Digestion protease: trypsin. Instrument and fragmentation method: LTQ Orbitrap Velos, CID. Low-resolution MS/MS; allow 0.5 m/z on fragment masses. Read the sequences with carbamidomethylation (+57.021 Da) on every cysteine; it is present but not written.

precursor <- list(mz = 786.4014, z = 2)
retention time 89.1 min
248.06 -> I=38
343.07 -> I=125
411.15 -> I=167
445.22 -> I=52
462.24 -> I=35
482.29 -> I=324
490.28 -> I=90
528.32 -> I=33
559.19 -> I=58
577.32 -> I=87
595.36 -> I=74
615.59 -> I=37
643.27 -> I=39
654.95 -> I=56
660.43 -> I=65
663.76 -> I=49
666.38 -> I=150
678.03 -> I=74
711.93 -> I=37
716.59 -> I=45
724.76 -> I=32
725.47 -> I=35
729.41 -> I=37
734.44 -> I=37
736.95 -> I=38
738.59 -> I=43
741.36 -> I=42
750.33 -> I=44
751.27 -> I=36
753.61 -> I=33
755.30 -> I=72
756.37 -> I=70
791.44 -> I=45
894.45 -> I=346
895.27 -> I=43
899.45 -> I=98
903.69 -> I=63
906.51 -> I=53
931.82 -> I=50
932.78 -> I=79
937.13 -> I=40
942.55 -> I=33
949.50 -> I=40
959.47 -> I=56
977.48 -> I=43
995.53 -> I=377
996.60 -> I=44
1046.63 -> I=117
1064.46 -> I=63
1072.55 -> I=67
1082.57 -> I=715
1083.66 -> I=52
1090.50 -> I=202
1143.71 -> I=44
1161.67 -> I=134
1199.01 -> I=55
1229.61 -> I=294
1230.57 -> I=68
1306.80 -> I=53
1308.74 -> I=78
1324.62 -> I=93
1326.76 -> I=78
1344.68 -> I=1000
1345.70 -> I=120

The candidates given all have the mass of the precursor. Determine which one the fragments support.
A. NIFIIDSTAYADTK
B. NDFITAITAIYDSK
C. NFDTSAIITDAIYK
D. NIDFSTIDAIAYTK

D (NIDFSTIDAIAYTK). Tally of matched b and y ions: 5 for A, 3 for B, 1 for C and 22 for D.

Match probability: 0.99
Annotated peaks: 1344.68: y12; 1082.57: y10; 995.53: y9; 894.45: y8; 482.29: y4; 1229.61: y11; 1090.50: b10; 411.15: y3; 666.38: y6; 1161.67: b11; 343.07: b3; 1345.70: y12 isotope; 1324.62: b12; 490.28: b4; 577.32: b5 or y5-H2O; 595.36: y5; 1230.57: y11 isotope; 1072.55: b10-H2O; 660.43: b6-H2O; 1064.46: y10-H2O; 559.19: b5-H2O; 959.47: b9-H2O; 906.51: b8; 1083.66: y10 isotope; 791.44: b7; 1143.71: b11-H2O; 996.60: y9 isotope; 895.27: y8 isotope; 949.50: a9; 248.06: y2; 729.41: y13++; 462.24: a4